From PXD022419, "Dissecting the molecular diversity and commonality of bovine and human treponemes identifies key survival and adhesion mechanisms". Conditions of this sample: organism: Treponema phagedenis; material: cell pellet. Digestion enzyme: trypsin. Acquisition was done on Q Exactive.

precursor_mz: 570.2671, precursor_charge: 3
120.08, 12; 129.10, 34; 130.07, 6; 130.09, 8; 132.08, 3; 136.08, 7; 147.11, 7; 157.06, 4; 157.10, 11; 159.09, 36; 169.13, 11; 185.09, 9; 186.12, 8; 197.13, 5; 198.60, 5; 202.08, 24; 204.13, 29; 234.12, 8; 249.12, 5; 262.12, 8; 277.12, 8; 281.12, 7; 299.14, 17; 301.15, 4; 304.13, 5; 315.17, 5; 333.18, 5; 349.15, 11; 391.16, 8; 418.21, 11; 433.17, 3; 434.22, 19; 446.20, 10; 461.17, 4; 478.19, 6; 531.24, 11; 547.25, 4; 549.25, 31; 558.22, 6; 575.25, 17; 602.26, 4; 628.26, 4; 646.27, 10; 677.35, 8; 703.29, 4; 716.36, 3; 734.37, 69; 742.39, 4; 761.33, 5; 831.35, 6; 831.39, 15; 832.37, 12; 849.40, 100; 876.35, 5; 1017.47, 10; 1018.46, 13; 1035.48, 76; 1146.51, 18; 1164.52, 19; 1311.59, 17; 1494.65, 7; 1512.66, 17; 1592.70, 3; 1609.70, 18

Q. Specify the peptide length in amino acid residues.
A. 15 residues.

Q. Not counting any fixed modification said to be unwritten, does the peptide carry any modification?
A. Affirmative: deamidation on N8.

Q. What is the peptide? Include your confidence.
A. VPSNFEWN(deam)GKDTEGK
Conf.: 0.99
Other candidates: none

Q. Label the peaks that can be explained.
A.
ion	m/z
F immonium	120.08
y1-18	129.10
y1-17	130.09
y1	147.11
int PS-28	157.10
W immonium	159.09
a2	169.13
int PS	185.09
y2-18	186.12
b2	197.13
int SN	202.08
y2	204.13
int NF-28	234.12
int FE-28	249.12
int NF	262.12
int FE	277.12
int PSN-18	281.12
int PSN	299.14
int N(deam)GK	301.15
y3-18	315.17
y3	333.18
int SNF	349.15
int NFE	391.16
y4	434.22
int PSNF	446.20
int SNFE	478.19
y5-18	531.24
y5	549.25
int PSNFE	575.25
y6	677.35
y7-18	716.36
y7	734.37
int PSNFEW	761.33
y8-18	831.39
y8-17	832.37
y8	849.40
y9-18	1017.47
y9	1035.48
y10-18	1146.51
y10	1164.52
y11	1311.59
y13-18	1494.65
y13	1512.66
y14	1609.70